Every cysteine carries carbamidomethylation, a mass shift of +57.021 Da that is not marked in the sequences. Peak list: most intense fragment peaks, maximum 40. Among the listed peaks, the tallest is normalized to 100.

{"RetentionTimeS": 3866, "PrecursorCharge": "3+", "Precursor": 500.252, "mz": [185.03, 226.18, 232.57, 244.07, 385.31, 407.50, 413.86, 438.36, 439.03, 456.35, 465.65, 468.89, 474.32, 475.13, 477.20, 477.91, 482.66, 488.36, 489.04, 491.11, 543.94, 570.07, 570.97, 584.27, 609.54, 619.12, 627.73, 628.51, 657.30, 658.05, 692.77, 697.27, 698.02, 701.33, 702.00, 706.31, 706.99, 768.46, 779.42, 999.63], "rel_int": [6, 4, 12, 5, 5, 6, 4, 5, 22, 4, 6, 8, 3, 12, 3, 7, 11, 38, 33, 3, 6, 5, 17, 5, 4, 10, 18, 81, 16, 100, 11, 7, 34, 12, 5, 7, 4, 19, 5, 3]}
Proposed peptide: NEDWQLYTAGK[Label:13C(6)15N(2)]R[Label:13C(6)15N(4)]
Confidence: 0.99
Not ruled out: n/a
PTMs: a heavy SILAC label on K11 and a heavy SILAC label on R12
Molecular formula: C53[13C]12H97N13[15N]6O21
Theoretical neutral mass: 1497.7331 Da
Intensity explained: 50%
Bonds covered: 7 of 11
Protein match: Probable malate:quinone oxidoreductase 2 (mqo2, P65424)
Location: 386-397
Species: Staphylococcus aureus
Residues the ladder does not order: L6-Y7, T8-K11
Assigned peaks: 185.03: y1 | 413.86: y7²⁺ | 477.91: y8²⁺ | 570.97: y9²⁺ | 628.51: y10²⁺ | 692.77: y11²⁺ | 244.07: b2 | 475.13: b7²⁺ | 658.05: b11²⁺ | 232.57: y6-H2O³⁺ | 468.89: y8-H2O²⁺ | 226.18: b2-H2O | 768.46: b6-H2O

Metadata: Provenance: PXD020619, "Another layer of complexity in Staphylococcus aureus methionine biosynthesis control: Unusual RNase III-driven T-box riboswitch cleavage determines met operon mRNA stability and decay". Species sampled: Staphylococcus aureus subsp. aureus str. Newman. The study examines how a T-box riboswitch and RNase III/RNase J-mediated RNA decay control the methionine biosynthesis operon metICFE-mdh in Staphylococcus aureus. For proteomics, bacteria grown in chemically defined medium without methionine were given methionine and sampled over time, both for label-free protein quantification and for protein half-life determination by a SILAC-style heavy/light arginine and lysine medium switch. The protein sample was treated with trypsin for digestion. Fragmentation was carried out by CID. The fragment scans are low resolution (about ±0.5 m/z).